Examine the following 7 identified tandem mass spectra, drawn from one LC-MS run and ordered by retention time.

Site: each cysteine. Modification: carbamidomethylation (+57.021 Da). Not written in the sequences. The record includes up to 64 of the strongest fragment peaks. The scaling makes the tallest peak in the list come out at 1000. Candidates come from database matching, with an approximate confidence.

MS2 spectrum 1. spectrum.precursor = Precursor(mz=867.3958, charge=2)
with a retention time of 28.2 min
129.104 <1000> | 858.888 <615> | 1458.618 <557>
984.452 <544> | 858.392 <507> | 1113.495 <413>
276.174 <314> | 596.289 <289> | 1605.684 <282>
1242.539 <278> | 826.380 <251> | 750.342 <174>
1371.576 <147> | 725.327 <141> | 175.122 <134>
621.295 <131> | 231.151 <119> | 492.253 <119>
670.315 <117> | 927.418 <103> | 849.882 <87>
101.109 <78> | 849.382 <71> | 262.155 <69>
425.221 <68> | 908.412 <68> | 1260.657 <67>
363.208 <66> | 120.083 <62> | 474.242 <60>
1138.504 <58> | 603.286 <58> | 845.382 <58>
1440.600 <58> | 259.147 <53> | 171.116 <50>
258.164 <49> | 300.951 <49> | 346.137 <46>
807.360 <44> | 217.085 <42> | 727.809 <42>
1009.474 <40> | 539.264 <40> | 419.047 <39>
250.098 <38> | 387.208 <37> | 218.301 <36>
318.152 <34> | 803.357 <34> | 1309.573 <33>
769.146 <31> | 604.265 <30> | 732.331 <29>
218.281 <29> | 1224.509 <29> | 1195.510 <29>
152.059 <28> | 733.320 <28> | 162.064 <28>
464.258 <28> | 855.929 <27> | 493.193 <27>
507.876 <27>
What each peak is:
101.109 → a1
120.083 → immonium F
175.122 → y1
217.085 → internal SE
258.164 → b2-H2O
259.147 → b2-NH3
262.155 → y2
276.174 → b2
363.208 → b3
425.221 → y3
464.258 → a4
474.242 → b4-H2O
492.253 → b4
539.264 → y4
596.289 → y5
603.286 → b5-H2O
604.265 → b5-NH3
621.295 → b5
725.327 → y6
727.809 → b13-H2O++
732.331 → b6-H2O
733.320 → b6-NH3
750.342 → b6
807.360 → b7
826.380 → y7
858.392 → precursor-H2O++
858.888 → precursor-NH3++
908.412 → b8
984.452 → y9
1113.495 → y10
1138.504 → b10
1242.539 → y11
1309.573 → b12
1371.576 → y12
1440.600 → y13-H2O
1458.618 → y13
1605.684 → y14
Proposed sequence: KFSEEEGTTEGNYSR
Posterior probability: 0.99
Explained intensity: 72%; Cleavages seen: 14 of 14; Neutral mass: 1732.777 Da

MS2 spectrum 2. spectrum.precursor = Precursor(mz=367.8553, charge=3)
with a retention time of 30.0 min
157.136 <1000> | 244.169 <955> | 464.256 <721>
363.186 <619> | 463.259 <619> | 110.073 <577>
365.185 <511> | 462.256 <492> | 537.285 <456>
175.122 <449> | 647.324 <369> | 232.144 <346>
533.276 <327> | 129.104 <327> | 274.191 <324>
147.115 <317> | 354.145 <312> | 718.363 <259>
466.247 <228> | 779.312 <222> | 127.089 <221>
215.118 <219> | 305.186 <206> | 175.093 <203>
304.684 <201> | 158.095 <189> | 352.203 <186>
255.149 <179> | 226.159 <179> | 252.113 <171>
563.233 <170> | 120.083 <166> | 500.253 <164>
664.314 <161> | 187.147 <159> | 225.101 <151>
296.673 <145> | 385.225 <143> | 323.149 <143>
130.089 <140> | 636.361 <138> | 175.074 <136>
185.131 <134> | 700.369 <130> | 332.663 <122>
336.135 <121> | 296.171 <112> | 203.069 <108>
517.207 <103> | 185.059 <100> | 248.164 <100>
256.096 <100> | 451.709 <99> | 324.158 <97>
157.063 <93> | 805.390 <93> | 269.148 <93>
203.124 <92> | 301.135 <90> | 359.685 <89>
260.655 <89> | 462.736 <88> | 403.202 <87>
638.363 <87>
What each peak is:
110.073 → immonium H
158.095 → y1-NH3
175.122 → y1
274.191 → y2
Proposed sequence: LSHDLM[+15.9949]DVR
Posterior probability: 0.90
Explained intensity: 10%; Cleavages seen: 2 of 8; Neutral mass: 1100.544 Da

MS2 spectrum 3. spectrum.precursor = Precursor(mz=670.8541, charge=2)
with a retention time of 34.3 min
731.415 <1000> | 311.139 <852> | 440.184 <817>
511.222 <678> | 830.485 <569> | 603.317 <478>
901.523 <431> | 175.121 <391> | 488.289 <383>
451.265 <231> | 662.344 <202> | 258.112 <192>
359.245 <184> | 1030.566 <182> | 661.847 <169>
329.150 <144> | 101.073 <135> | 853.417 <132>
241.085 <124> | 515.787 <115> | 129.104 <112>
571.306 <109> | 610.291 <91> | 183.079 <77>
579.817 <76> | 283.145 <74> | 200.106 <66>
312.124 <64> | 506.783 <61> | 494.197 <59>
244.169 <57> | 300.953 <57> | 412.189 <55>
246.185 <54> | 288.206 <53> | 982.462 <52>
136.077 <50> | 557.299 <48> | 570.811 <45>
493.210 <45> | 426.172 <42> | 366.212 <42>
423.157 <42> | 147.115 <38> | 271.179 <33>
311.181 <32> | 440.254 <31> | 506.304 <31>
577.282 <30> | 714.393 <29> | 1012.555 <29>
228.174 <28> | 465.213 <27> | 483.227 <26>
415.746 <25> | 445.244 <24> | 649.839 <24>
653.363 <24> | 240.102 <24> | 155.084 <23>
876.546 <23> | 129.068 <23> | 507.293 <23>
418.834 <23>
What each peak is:
101.073 → immonium Q
155.084 → a2
175.121 → y1
183.079 → b2
200.106 → internal AQ
228.174 → internal VK
240.102 → internal QE-H2O
258.112 → internal QE
271.179 → y2-NH3
283.145 → a3
288.206 → y2
311.139 → b3
329.150 → internal AQE
359.245 → y3
366.212 → y6++
412.189 → a4
415.746 → y7++
423.157 → b4-NH3
440.184 → b4
451.265 → y8++
483.227 → a5
488.289 → y4
493.210 → b5-H2O
494.197 → b5-NH3
506.783 → y9-H2O++
511.222 → b5
515.787 → y9++
570.811 → y10-H2O++
571.306 → y10-NH3++
579.817 → y10++
603.317 → y5
610.291 → b6
661.847 → precursor-H2O++
662.344 → precursor-NH3++
714.393 → y6-NH3
731.415 → y6
830.485 → y7
853.417 → b8
901.523 → y8
982.462 → b9
1012.555 → y9-H2O
1030.566 → y9
Proposed sequence: [-17.0265]-QAQEAVKDEAIR
Posterior probability: 0.99
Explained intensity: 90%; Cleavages seen: 10 of 11; Neutral mass: 1339.694 Da

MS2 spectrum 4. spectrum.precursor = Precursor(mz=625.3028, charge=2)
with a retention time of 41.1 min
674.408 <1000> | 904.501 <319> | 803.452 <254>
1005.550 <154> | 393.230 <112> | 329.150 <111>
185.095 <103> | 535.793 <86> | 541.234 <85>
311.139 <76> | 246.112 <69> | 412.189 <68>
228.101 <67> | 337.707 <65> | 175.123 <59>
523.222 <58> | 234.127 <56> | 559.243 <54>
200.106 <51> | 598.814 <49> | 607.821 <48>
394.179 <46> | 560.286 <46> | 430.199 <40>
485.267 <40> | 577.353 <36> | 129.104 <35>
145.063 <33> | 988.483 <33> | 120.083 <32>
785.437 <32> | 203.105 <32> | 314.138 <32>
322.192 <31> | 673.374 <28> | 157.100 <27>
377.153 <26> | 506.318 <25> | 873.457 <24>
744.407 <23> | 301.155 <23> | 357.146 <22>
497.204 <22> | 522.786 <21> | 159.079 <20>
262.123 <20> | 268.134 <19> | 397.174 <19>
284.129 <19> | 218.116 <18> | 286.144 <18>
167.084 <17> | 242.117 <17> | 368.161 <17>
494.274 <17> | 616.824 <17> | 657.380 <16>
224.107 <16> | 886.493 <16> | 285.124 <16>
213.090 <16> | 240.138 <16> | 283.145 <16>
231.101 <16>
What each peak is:
120.083 → immonium F
175.123 → y1
234.127 → a2
262.123 → b2
377.153 → b3
560.286 → y5
673.374 → y6
744.407 → y7
873.457 → y8
988.483 → y9
Proposed sequence: NFDEALGVNDR
Posterior probability: 0.90
Explained intensity: 9%; Cleavages seen: 6 of 10; Organism: Carnobacterium divergens; Neutral mass: 1248.591 Da
Probably co-isolated: SGTTTEPAIAFR, 2+, precursor 625.83. Ions: b2 145.063, b3 246.112, y2 322.192, y3 393.230, y4 506.318, y5 577.353, y6 674.408, y7 803.452, y8 904.501, y9 1005.550

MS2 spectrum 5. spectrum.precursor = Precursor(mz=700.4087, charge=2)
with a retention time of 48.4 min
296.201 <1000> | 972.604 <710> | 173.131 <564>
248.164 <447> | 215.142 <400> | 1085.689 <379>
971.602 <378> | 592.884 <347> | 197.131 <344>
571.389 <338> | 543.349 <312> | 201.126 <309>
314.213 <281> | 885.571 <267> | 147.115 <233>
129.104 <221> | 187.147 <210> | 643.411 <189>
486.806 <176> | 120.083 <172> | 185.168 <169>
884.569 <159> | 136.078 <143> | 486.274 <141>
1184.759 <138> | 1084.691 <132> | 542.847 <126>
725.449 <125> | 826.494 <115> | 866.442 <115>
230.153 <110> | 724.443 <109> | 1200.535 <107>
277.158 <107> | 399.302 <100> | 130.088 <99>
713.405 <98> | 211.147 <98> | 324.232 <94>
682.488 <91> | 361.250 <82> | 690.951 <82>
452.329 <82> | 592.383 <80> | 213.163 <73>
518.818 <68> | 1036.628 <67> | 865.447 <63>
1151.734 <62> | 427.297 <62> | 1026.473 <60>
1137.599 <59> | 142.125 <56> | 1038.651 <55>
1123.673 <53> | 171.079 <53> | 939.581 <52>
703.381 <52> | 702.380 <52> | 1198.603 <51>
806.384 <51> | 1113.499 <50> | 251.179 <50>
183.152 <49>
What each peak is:
129.104 → y1-H2O
130.088 → y1-NH3
136.078 → immonium Y
147.115 → y1
277.158 → b2
486.274 → y4
518.818 → y9++
713.405 → y6
826.494 → y7
939.581 → y8
1036.628 → y9
Proposed sequence: YLSPLIVQPNQK
Posterior probability: 0.90
Explained intensity: 12%; Cleavages seen: 7 of 11; Neutral mass: 1398.803 Da

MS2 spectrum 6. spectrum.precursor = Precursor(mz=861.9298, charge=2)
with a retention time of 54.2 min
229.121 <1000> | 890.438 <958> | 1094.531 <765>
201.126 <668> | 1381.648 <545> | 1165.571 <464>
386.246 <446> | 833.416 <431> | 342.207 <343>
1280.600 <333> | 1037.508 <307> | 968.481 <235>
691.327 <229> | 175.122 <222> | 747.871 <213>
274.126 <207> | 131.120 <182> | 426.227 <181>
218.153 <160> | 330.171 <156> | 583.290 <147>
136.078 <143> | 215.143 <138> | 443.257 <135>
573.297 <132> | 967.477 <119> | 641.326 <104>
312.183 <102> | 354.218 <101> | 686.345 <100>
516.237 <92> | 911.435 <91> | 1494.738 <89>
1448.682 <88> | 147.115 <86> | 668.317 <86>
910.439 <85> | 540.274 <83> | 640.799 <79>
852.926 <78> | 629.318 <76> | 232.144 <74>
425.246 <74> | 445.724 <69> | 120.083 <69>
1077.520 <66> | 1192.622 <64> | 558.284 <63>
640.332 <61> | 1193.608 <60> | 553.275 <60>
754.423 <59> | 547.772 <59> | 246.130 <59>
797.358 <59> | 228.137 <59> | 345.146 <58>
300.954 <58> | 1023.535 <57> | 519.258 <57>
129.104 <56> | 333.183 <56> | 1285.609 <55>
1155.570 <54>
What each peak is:
120.083 → immonium F
136.078 → immonium Y
175.122 → y1
201.126 → a2
215.143 → internal IT
229.121 → b2
312.183 → y2
330.171 → internal ITD
342.207 → b3
345.146 → internal TDAG
425.246 → b4-H2O
426.227 → y3
443.257 → b4
445.724 → y7++
519.258 → y8++
540.274 → b5-H2O
547.772 → y9++
558.284 → b5
573.297 → y4
583.290 → y10++
629.318 → b6
640.799 → y11++
686.345 → b7
691.327 → y12++
747.871 → y13++
833.416 → b8
852.926 → precursor-H2O++
890.438 → b9
1037.508 → y8
1094.531 → y9
1165.571 → y10
1280.600 → y11
1381.648 → y12
1494.738 → y13
Proposed sequence: DIITDAGFGPYFNHR
Posterior probability: 0.99
Explained intensity: 74%; Cleavages seen: 12 of 14; Neutral mass: 1721.845 Da

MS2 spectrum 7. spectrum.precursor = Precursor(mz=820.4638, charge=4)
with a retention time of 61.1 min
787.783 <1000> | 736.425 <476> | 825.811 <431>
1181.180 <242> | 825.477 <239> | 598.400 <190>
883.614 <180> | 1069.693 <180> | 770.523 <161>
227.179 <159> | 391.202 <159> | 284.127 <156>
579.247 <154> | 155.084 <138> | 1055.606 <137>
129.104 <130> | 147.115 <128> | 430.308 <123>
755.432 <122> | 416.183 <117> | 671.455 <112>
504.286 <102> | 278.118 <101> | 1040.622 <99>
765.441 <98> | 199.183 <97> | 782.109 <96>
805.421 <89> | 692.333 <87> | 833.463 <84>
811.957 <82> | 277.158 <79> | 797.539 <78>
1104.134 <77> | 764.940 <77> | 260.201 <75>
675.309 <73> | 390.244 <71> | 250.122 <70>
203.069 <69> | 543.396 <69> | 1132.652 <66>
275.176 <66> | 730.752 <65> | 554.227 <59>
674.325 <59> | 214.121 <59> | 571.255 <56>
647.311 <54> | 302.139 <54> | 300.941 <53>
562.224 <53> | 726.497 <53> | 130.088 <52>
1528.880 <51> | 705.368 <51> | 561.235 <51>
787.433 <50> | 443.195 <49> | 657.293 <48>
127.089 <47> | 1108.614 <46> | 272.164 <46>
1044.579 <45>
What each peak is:
127.089 → internal PG-CO
129.104 → y1-H2O
130.088 → y1-NH3
147.115 → y1
155.084 → internal PG
199.183 → internal LL-CO
203.069 → b2
214.121 → internal VN
227.179 → internal LL
250.122 → internal NY-CO
275.176 → y2
277.158 → internal YL
278.118 → internal NY
284.127 → b3-H2O
302.139 → b3
390.244 → internal YLL
391.202 → internal NYL
416.183 → b4
504.286 → internal NYLL
561.235 → b5-H2O
562.224 → b5-NH3
579.247 → b5
598.400 → y5
674.325 → b6-H2O
675.309 → b6-NH3
692.333 → b6
726.497 → y6
736.425 → y19+++
755.432 → y20+++
764.940 → y13++
765.441 → y13++ isotope
787.783 → y21+++
797.539 → y7
805.421 → b7
825.477 → y22+++
825.811 → y22+++ isotope
1040.622 → y9
1055.606 → y18++
1104.134 → y19++
1132.652 → y20++
1181.180 → y21++
1528.880 → y13
Proposed sequence: DSVNYLLLPGPPNELKPMFLNEAKPLLQK
Posterior probability: 0.99
Explained intensity: 77%; Cleavages seen: 17 of 28; Organism: Carnobacterium divergens; Neutral mass: 3277.826 Da

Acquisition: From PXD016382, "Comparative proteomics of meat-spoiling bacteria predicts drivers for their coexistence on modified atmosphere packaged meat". Sample details: material: bacterial cells; medium: meat simulation medium; time: exponential growth phase. Proteolytic enzyme: trypsin. Acquisition: HCD on Q Exactive HF-X.